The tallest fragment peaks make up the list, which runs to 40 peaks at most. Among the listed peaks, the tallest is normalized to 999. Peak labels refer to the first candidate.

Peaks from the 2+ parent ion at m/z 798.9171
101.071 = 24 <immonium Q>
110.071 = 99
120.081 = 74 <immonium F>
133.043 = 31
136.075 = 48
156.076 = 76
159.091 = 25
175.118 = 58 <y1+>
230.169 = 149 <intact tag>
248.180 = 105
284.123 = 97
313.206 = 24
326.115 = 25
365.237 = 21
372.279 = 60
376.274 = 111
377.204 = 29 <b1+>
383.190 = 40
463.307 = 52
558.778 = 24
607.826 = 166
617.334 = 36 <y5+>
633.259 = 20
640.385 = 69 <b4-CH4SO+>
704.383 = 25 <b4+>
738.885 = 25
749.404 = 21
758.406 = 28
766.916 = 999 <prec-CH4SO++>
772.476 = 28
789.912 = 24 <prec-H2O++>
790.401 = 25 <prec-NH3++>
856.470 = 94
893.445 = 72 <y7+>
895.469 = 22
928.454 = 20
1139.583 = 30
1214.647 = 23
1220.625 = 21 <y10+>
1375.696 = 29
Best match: (tmt)-M(ox)IVDFESLQNR
Assignment confidence: fairly high
Modifications: a TMT 6/10/11-plex tag on the N-terminus and oxidation on M1
Formula: C66[13C]4H114N17[15N]O22S
Error: +1.0 ppm
Bonds covered: 4 of 10
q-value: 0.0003
Taxon: Oceanidesulfovibrio marinus
Observed mass: 1595.820 Da
Order taken from the database: I2-D4, F5-E6, S7-N10

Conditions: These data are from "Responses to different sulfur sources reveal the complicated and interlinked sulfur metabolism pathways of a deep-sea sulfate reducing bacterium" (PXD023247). Derived from Oceanidesulfovibrio marinus. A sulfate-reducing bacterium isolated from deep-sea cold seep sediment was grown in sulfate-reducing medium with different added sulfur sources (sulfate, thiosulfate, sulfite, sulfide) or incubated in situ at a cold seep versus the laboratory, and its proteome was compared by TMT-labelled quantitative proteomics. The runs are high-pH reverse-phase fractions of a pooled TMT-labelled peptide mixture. Cells lysed by sonication in 8 M urea; reduced, alkylated, trypsin digested; TMT labelled, pooled; high-pH reverse-phase fractionation; nanoLC-MS/MS on Q Exactive Plus, NSI positive mode, data-dependent acquisition. Conditions of this sample: run type: fraction series; strain: CS1; material: cells. Proteins were subjected to digestion with trypsin. Spectra were acquired by HCD fragmentation; the instrument was Q Exactive Plus.